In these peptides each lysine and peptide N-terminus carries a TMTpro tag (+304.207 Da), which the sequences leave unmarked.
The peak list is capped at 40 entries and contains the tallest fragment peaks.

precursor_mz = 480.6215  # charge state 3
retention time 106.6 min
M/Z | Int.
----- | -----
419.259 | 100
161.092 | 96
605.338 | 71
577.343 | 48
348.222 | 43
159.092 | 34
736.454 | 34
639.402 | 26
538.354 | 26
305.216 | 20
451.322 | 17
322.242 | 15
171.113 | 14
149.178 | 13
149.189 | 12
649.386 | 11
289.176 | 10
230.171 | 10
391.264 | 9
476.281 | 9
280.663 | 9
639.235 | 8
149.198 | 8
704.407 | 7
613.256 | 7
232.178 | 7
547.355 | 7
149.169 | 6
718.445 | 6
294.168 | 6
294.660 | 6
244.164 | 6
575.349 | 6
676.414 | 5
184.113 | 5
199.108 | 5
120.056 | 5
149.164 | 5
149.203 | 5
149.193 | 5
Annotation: 451.322 is y1 +K, 538.354 is y2 +S, 639.402 is y3 +T, 736.454 is y4 +P, 419.259 is b1 +N, 605.338 is b2 +W, 704.407 is b3 +V, 718.445 is y4-18, 391.264 is a1, 577.343 is a2, 676.414 is a3, 171.113 is int PT-28, 199.108 is int PT, 159.092 is immonium W, 305.216 is intact tag
Leading candidate: NWVPTSK - 99%
Modified residues: only the fixed ones
Precursor mass error: -0.2 ppm
Share of listed intensity explained: 57%
Bonds covered: 6 of 6
From protein: Homer protein homolog 1 (Homer1, Q9Z2Y3)
Precursor neutral mass: 1438.843 Da
Order taken from the database: none

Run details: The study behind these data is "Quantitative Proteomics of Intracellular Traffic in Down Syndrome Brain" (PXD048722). Derived from Mus musculus. The study asks whether chronic fluoxetine treatment in young adulthood changes the synaptic proteome of the cerebral cortex in the Ts65Dn Down syndrome mouse model compared with euploid littermates. Male trisomic and euploid mice received fluoxetine or water from 28 to 88 days of age (4 per group), and synaptic fractions were compared by multiplexed quantitative proteomics. Conditions of this sample: strain: Ts65Dn x B6C3F1 offspring; material: cerebral cortex synaptic fraction; extract: Triton-insoluble synaptic fraction. The protease used was trypsin. Measured on Orbitrap Fusion.